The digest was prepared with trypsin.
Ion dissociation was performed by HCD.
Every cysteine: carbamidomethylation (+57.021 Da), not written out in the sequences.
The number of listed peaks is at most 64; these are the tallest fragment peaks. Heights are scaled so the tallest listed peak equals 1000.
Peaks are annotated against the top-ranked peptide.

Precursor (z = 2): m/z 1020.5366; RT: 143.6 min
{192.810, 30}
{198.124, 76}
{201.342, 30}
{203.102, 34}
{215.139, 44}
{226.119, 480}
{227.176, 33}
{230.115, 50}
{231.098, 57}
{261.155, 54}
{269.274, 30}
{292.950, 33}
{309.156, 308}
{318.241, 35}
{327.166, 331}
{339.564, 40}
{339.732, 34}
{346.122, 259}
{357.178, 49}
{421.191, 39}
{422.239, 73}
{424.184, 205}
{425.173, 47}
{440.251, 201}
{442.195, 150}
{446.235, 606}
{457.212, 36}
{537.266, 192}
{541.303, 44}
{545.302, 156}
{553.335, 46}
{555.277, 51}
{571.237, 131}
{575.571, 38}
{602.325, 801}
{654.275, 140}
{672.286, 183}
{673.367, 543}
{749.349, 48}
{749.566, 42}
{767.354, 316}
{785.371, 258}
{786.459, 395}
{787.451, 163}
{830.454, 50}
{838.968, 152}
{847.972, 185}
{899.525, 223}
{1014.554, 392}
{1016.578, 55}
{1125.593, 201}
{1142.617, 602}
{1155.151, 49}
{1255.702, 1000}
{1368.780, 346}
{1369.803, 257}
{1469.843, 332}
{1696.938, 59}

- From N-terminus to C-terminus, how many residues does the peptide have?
  20 residues long.

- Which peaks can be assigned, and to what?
  y2 at 261.155; y5 at 446.235; y6 at 545.302; y7 at 602.325; y8 at 673.367; y9 at 786.459; y10 at 899.525; y11 at 1014.554; y12 at 1142.617; y13 at 1255.702; y14 at 1368.780; y15 at 1469.843; y17^2+ at 847.972; b2 at 231.098; b3 at 346.122; b5 at 571.237; b6 at 672.286; b7 at 785.371; y12-NH3 at 1125.593; y17-H2O^2+ at 838.968; b4-H2O at 425.173; b6-H2O at 654.275; b7-H2O at 767.354; a2 at 203.102; internal PQ-CO at 198.124; internal TI at 215.139; internal PQ at 226.119; internal II at 227.176; internal QT at 230.115; internal PQT-H2O at 309.156; internal PQT at 327.166; internal IQD at 357.178; internal PQTI at 440.251; internal DPQT at 442.195; internal PQTII at 553.335

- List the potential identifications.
  TEDPQTIIQDILAGVGGANK
Certainty: 99%
Other candidates: -